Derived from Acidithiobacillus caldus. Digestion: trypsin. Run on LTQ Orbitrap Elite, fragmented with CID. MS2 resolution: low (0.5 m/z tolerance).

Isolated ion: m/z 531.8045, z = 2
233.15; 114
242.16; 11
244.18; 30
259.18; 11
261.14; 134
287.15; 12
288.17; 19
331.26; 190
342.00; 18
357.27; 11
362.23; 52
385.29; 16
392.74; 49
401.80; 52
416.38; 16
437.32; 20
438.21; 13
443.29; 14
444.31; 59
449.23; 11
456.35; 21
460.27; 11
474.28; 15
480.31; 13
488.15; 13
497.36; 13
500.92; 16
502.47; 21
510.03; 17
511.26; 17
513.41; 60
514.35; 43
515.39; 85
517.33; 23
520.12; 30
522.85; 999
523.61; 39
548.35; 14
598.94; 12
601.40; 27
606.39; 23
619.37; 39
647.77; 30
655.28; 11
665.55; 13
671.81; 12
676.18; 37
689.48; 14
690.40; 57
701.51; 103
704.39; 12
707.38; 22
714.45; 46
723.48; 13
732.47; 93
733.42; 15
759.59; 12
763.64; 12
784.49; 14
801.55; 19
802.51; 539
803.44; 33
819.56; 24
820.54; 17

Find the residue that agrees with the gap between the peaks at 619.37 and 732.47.
Subtraction gives 113.10, which matches the residue mass of leucine or isoleucine (L/I) (113.08).

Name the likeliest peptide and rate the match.
  FLTWAISPK (near certain)

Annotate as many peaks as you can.
233.15,a(2)
244.18,y(2)
261.14,b(2)
331.26,y(3)
362.23,b(3)
401.80,y(7)(2+)
444.31,y(4)
515.39,y(5)
522.85,precursor-18(2+)
601.40,b(5)-18
619.37,b(5)
701.51,y(6)
714.45,b(6)-18
732.47,b(6)
733.42,b(6) 13C
802.51,y(7)
803.44,y(7) 13C
819.56,b(7)

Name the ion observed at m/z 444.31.
The ion y(4) accounts for m/z 444.31: the last 4 residues (ISPK), charge 1+.

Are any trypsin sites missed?
No missed sites.

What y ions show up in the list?
y2, y3, y4, y5, y6 and y7.

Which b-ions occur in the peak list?
b2, b3, b5, b6 and b7.